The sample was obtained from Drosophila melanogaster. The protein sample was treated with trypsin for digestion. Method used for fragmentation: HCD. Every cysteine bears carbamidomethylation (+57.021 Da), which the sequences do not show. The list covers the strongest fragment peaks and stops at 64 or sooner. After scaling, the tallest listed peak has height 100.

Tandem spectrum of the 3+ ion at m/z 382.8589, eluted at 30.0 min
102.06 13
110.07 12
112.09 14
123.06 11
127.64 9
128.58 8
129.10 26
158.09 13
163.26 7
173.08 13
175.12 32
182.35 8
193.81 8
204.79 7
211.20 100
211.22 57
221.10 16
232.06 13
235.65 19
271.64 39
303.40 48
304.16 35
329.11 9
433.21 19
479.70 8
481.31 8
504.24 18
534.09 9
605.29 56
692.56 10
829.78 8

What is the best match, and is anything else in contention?
1. RRNDTAEER (prob. 0.99)

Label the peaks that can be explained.
m/z 605.29: y5
m/z 271.64: b4^2+
m/z 304.16: y2
m/z 175.12: y1
m/z 433.21: y3
m/z 504.24: y4
m/z 112.09: imm. R-NH3
m/z 158.09: y1-NH3
m/z 102.06: imm. E

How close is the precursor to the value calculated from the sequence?
The computed m/z is 382.8585; the error is therefore +1.0 ppm.